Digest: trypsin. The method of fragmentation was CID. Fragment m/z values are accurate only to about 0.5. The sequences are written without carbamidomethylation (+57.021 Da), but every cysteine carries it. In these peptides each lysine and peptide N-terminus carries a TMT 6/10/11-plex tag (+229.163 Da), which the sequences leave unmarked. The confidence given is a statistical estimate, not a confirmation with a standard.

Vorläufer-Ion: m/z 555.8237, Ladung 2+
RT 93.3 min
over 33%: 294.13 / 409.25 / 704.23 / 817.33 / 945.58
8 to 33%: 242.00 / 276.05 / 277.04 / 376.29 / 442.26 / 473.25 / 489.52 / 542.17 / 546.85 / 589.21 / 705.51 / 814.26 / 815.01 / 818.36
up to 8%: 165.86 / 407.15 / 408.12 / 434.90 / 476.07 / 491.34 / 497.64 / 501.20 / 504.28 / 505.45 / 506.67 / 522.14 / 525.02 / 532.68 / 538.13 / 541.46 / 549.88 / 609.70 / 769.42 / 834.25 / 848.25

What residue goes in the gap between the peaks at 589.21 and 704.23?
A residue mass of 115.03, that of aspartate (D), matches the observed gap of 115.02.

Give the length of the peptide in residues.
It contains 7 residues.

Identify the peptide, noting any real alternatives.
IVFDIQF
P(correct): 99%

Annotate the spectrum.
165.86 y1 | 294.13 y2 | 407.15 y3 | 522.14 y4 | 442.26 b2 | 589.21 b3 | 704.23 b4 | 817.33 b5 | 945.58 b6 | 276.05 y2-H2O | 504.28 y4-H2O | 546.85 precursor-H2O++ | 818.36 b5 iso1

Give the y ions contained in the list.
y1, y2, y3 and y4.

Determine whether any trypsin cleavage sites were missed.
No, none.